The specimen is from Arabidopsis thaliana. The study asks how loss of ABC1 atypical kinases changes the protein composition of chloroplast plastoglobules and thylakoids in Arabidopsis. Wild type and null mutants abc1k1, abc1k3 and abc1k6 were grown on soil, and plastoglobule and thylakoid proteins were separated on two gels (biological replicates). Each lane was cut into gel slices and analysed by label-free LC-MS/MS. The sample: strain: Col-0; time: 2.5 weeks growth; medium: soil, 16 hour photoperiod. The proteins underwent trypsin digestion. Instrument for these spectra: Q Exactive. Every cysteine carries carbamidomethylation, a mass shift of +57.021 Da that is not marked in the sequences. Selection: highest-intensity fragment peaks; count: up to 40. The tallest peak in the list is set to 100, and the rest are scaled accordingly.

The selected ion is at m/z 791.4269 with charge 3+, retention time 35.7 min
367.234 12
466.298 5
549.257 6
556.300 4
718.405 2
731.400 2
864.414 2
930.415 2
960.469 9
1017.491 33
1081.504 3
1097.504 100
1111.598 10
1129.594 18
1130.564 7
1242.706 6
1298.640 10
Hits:
  LAELSEKGVTTIIGGGDS[+27.9949]VAAVEK	0.35
Measured neutral mass: 2371.259 Da
Assigned peaks: y7 at 731.400; y10 at 960.469; y11 at 1017.491; y12 at 1130.564; b11 at 1129.594; b12 at 1242.706; b11-H2O at 1111.598; b11-H2O²⁺ at 556.300